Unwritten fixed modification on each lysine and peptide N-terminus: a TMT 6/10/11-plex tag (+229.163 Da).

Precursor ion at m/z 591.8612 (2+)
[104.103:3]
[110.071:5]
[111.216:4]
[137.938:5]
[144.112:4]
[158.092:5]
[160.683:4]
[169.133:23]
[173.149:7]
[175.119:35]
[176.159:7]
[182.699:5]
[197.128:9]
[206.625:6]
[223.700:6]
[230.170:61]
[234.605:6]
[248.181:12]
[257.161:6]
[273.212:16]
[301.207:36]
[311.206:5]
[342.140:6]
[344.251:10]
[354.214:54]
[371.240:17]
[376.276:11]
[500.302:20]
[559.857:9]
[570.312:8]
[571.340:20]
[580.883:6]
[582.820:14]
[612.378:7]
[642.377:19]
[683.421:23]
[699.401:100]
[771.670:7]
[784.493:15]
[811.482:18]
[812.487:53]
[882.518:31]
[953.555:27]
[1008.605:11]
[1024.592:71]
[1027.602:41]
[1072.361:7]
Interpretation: AAQAAGIPVR
Assignment confidence: secure
Modified residues: only the fixed ones; Monoisotopic mass: 1181.7083 Da; Precursor mass error: -0.4 ppm; Protein's organism: Canis lupus; Measured neutral mass: 1181.708 Da; Residues the ladder does not order: P8-V9
Assignments: 175.119 -> y1, 371.240 -> y3, 612.378 -> y6, 683.421 -> y7, 811.482 -> y8, 882.518 -> y9, 301.207 -> b1, 500.302 -> b3, 571.340 -> b4, 642.377 -> b5, 699.401 -> b6, 812.487 -> b7, 1008.605 -> b9, 158.092 -> y1-NH3, 257.161 -> y2-NH3, 354.214 -> y3-NH3, 273.212 -> a1, 344.251 -> a2, 784.493 -> a7, 169.133 -> int(PV-CO), 197.128 -> int(PV), 230.170 -> whole tag

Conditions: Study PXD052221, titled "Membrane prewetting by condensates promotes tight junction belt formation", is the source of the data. The sample was prepared from Canis lupus familiaris. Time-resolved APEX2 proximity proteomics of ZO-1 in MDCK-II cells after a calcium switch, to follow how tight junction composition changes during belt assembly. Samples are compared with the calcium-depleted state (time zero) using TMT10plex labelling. The sample: strain: MDCK-II. Enzyme: trypsin. The spectra were recorded on Orbitrap Fusion Lumos.